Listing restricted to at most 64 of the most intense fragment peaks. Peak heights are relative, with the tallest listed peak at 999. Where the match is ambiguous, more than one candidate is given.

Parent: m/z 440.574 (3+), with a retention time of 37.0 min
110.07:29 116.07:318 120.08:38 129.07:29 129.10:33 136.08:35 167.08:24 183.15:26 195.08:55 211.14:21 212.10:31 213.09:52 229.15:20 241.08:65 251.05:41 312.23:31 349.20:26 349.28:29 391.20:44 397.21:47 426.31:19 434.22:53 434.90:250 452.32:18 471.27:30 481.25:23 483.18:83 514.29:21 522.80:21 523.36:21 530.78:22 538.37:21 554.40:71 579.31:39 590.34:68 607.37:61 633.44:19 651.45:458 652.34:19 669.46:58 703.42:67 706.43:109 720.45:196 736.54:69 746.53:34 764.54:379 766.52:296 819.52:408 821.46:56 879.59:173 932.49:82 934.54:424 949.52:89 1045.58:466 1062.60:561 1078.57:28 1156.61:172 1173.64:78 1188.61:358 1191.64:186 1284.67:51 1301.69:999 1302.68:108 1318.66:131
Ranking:
* QEQDVLYRRL - 99%
Monoisotopic mass: 1318.6993 Da
Backbone bonds with an ion: 7 of 9
Residues the ladder does not order: Y7-R9
Peak identities:
| m/z | ion |
|---|---|
| 136.08 | imm(Y) |
| 241.08 | b2-NH3 |
| 483.18 | b4-H2O |
| 522.80 | y8-H2O^2 |
| 590.34 | y4-NH3 |
| 607.37 | y4 |
| 703.42 | y5-NH3 |
| 720.45 | y5 |
| 819.52 | y6 |
| 934.54 | y7 |
| 1045.58 | y8-NH3 |
| 1062.60 | y8 |
| 1173.64 | y9-H2O |
| 1188.61 | b9 |
| 1191.64 | y9 |

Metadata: Species: Homo sapiens. The experiment did not involve protease digestion of the sample. The peptides were measured on Orbitrap Fusion Lumos.